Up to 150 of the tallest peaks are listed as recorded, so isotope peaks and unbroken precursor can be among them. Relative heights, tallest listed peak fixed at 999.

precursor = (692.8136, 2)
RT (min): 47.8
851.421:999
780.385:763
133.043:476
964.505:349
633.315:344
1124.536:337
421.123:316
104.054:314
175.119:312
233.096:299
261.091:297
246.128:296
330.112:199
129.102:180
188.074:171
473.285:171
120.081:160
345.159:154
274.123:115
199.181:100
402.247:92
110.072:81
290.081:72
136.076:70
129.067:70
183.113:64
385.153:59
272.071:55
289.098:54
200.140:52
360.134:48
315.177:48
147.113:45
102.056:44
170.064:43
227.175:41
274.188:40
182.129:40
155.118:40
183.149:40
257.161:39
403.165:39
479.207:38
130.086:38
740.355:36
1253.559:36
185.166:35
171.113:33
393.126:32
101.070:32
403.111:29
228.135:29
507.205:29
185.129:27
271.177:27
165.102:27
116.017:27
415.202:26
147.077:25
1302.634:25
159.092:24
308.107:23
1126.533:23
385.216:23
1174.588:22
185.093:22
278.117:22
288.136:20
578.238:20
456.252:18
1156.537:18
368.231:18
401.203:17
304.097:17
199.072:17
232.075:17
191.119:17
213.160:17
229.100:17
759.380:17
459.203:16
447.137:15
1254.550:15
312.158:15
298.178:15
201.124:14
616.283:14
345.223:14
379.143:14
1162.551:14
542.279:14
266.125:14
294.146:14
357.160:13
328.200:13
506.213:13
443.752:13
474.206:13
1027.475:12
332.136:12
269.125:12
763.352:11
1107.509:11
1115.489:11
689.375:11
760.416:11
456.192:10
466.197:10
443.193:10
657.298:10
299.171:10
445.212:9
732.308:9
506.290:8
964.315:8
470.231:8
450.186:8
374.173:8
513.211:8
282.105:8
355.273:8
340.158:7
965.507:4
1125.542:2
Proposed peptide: MEC(cam)LAFC(cam)AGAVR
Match probability: 99%
Other possibilities: none in contention
Molecular formula: C57H93N17O17S3
Mass error: +2.1 ppm
Bonds covered: 10 of 11
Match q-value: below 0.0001
Source protein: CpXC domain-containing protein (HMPREF9195_01897, A0AA87NP76)
Location: 75-86
Observed mass: 1383.613 Da
Order not shown by the fragments: M1-E2
Ion assignments: 175.119 -> y1, 274.188 -> y2, 345.223 -> y3, 402.247 -> y4, 473.285 -> y5, 633.315 -> y6, 780.385 -> y7, 851.421 -> y8, 964.505 -> y9, 1124.536 -> y10, 261.091 -> b2, 421.123 -> b3, 257.161 -> y2-NH3, 328.200 -> y3-NH3, 385.216 -> y4-NH3, 616.283 -> y6-NH3, 763.352 -> y7-NH3, 1107.509 -> y10-NH3, 403.111 -> b3-H2O, 233.096 -> a2, 393.126 -> a3, 101.070 -> int(AG-CO), 129.067 -> int(AG), 171.113 -> int(AV), 185.129 -> int(LA), 228.135 -> int(GAV), 232.075 -> int(C(cam)A), 246.128 -> int(C(cam)L-CO), 272.071 -> int(EC(cam)-H2O), 274.123 -> int(C(cam)L), 289.098 -> int(C(cam)AG), 290.081 -> int(EC(cam)), 299.171 -> int(AGAV), 308.107 -> int(FC(cam)), 345.159 -> int(C(cam)LA), 360.134 -> int(C(cam)AGA), 379.143 -> int(AFC(cam)), 385.153 -> int(EC(cam)L-H2O), 403.165 -> int(EC(cam)L), 474.206 -> int(EC(cam)LA), 102.056 -> imm. E, 104.054 -> imm. M, 120.081 -> imm. F, 133.043 -> imm. C(cam), 965.507 -> y9 isotope, 1125.542 -> y10 isotope

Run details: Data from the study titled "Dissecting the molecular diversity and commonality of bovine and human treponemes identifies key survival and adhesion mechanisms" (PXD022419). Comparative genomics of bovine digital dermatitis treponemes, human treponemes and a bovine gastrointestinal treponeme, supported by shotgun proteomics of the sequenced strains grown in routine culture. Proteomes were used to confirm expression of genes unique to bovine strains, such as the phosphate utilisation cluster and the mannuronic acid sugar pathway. Experimental condition: material: cell pellet. Digest: trypsin. The data come from Q Exactive.